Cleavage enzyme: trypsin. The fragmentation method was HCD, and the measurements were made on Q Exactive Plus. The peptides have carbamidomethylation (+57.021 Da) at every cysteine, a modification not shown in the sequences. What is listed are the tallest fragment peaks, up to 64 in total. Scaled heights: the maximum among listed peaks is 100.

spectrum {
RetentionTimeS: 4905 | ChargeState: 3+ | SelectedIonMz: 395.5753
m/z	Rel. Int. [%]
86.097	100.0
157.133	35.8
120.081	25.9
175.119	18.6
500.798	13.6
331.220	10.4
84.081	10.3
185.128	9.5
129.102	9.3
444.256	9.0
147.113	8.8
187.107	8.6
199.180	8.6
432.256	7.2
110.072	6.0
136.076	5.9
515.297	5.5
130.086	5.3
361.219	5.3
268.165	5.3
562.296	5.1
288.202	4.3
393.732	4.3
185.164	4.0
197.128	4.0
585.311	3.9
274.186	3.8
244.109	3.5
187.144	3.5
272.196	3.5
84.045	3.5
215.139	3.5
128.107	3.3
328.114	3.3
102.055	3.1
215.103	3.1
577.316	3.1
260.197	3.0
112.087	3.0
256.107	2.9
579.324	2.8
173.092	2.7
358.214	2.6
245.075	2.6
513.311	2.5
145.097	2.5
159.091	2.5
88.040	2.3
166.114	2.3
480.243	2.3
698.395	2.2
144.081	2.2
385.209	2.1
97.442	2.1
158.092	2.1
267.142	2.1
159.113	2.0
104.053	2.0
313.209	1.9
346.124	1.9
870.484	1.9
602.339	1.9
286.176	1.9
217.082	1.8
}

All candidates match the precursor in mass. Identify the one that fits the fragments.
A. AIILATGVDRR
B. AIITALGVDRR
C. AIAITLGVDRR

Option B. Matching the b and y ions to the spectrum gives 7 for A, 9 for B and 7 for C.

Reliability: firm, 99%
Fragment annotation: 86.10: imm L/I; 88.04: imm D; 112.09: imm R-NH3; 145.10: internal TA-CO; 157.13: a2; 158.09: y1-NH3; 166.11: y2++; 173.09: internal TA; 175.12: y1; 185.13: b2; 187.11: internal VD-CO; 187.14: internal IT-CO; 197.13: internal IT-H2O; 215.10: internal VD; 215.14: internal IT; 268.17: internal ITA-H2O; 286.18: internal ITA; 313.21: y2-H2O; 331.22: y2; 358.21: y6++; 385.21: internal LGVD; 393.73: y7++; 444.26: y8++; 500.80: y9++; 585.31: y5-NH3; 602.34: y5; 698.40: y6-NH3; 870.48: y8-NH3